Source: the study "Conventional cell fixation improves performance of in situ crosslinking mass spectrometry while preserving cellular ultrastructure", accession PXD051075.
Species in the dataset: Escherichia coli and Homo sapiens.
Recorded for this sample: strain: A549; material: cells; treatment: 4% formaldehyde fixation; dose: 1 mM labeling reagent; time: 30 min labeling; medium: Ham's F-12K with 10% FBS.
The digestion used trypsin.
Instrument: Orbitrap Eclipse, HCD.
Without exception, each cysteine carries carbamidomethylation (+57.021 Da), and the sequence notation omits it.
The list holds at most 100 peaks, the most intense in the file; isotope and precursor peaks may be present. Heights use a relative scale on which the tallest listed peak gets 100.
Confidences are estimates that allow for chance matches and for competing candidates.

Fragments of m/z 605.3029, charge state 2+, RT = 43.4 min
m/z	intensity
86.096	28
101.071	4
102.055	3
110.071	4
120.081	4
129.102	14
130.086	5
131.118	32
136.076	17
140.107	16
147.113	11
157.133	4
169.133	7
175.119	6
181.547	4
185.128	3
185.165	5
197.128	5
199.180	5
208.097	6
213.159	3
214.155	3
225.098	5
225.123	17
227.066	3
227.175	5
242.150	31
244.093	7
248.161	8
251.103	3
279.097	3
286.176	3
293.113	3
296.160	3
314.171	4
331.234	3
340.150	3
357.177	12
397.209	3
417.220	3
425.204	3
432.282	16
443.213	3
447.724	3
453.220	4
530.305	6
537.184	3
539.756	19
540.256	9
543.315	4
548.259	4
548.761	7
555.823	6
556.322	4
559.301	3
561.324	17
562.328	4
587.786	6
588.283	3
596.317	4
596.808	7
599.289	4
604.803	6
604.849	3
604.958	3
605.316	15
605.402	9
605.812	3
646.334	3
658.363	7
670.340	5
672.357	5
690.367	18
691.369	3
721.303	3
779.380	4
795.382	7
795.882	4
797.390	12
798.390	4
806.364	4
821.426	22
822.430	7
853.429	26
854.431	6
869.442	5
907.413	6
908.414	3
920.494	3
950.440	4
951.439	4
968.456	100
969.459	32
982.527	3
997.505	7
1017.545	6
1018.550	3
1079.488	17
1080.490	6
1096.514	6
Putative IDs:
  LQDYEEK[+56.0262]TK 90%
Precursor mass error: -1.0 ppm; Intensity explained: 60%; Backbone bonds with an ion: 8 of 8; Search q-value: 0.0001; Protein: Ezrin (EZR, P15311); Position in protein: 351-359; Protein's organism: Homo sapiens; Observed mass: 1208.591 Da; Residues the ladder does not order: none
Assignments: 86.10 [imm. L/I] | 101.07 [imm. Q] | 102.06 [imm. E] | 129.10 [y1-H2O] | 130.09 [y1-NH3] | 136.08 [imm. Y] | 147.11 [y1] | 214.16 [a2] | 225.12 [b2-NH3] | 242.15 [b2] | 244.09 [int(QD)] | 248.16 [y2] | 251.10 [int(DY-CO)] | 279.10 [int(DY)] | 286.18 [int(K[+56.0262]T)] | 293.11 [int(YE)] | 296.16 [int(EK[+56.0262]-H2O)] | 314.17 [int(EK[+56.0262])] | 340.15 [b3-NH3] | 357.18 [b3] | 425.20 [int(EEK[+56.0262]-H2O)] | 432.28 [y3] | 443.21 [int(EEK[+56.0262])] | 537.18 [int(DYEE)] | 539.76 [y8-H2O^2+] | 540.26 [y8-H2O^2+ M+1] | 543.32 [y4-H2O] | 548.76 [y8^2+] | 561.32 [y4] | 562.33 [y4 M+1] | 672.36 [y5-H2O] | 690.37 [y5] | 691.37 [y5 M+1] | 853.43 [y6] | 854.43 [y6 M+1] | 950.44 [y7-H2O] | 951.44 [y7-H2O M+1] | 968.46 [y7] | 969.46 [y7 M+1] | 1079.49 [y8-NH3] | 1080.49 [y8-NH3 M+1] | 1096.51 [y8]